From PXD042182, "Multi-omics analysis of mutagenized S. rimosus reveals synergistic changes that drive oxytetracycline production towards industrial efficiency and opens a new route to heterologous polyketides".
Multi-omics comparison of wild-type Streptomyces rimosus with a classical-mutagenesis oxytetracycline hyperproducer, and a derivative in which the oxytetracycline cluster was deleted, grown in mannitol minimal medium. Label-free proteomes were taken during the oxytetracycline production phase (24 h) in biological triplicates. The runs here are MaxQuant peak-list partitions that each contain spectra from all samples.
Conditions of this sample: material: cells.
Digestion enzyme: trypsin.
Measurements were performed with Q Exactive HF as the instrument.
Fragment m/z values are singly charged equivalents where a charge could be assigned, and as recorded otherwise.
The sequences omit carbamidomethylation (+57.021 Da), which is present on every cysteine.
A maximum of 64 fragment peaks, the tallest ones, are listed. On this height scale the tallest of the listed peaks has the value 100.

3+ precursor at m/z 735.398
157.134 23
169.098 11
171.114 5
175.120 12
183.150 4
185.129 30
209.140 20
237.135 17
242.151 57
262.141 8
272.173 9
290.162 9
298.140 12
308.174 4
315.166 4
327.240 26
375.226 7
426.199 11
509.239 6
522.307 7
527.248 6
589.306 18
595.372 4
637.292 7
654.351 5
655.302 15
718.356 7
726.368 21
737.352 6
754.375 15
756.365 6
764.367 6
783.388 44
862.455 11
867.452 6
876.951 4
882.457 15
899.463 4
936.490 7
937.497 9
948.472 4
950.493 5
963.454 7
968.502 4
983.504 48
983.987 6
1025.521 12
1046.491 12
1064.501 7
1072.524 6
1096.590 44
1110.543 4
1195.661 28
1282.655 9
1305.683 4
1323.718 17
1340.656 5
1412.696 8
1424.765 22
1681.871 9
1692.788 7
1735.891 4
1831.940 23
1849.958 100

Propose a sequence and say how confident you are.
AIGIPAEQTQVITVGHGGAAGTR 99%

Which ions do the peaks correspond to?
y1 175.12, y7 589.31, y8 726.37, y9 783.39, y10 882.46, y11 983.50, y12 1096.59, y13 1195.66, y14 1323.72, y15 1424.77, y17 1681.87, y18++ 876.95, y19 1849.96, b2 185.13, b3 242.15, y18-NH3 1735.89, y19-H2O 1831.94, a2 157.13, int PA 169.10, int IG 171.11, int PAE 298.14, int PAEQ 426.20, int PAEQT 527.25

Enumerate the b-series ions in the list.
b2 and b3.

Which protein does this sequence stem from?
Exonuclease V subunit alpha (SRIMR7_33185, A0ABY3ZA34), residues 667 to 689.

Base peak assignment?
The ion observed at m/z 1849.958 is y19. It represents the last 19 residues (PAEQTQVITVGHGGAAGTR), charge 1+.